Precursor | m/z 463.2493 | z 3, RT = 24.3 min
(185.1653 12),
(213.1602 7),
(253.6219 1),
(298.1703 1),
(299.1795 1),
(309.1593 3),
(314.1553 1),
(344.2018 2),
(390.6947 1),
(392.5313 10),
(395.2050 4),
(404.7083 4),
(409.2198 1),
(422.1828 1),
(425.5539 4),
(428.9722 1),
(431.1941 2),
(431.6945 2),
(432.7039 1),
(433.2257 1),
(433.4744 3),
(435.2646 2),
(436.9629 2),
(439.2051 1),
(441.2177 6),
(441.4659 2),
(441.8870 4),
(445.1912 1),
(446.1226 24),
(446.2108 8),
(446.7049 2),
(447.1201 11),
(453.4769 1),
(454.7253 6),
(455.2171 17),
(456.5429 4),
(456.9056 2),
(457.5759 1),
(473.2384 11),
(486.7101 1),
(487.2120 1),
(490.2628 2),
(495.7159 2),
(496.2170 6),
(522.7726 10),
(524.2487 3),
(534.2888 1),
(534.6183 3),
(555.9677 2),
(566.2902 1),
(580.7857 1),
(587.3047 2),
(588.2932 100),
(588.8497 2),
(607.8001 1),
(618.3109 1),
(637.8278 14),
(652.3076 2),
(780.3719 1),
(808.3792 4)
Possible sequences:
  IVMVHRQDAYR, 0.99
Modified residues: none
Elemental formula: C60H98N20O16S
Explained intensity: 56%
Backbone bonds with an ion: 8 of 10
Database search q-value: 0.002
Protein's organism: Mus musculus
Observed mass: 1386.726 Da
Residues whose order the peaks leave open: A9-R11
Interpreted peaks: 588.2932 y9++ | 637.8278 y10++ | 185.1653 a2+ | 473.2384 y7++ | 392.5313 y9+++ | 522.7726 y8++ | 213.1602 b2+ | 425.5539 y10+++ | 404.7083 y6++ | 524.2487 y4+ | 490.2628 b8++ | 344.2018 b3+ | 652.3076 y5+ | 409.2198 y3+ | 457.5759 parent-NH3+++ | 253.6219 y4-H2O++

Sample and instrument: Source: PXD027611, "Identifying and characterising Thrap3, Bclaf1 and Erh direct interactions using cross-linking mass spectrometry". The sample was taken from Mus musculus. The proteins had been digested by trypsin. Instrument: Orbitrap Fusion Lumos; fragmentation: CID.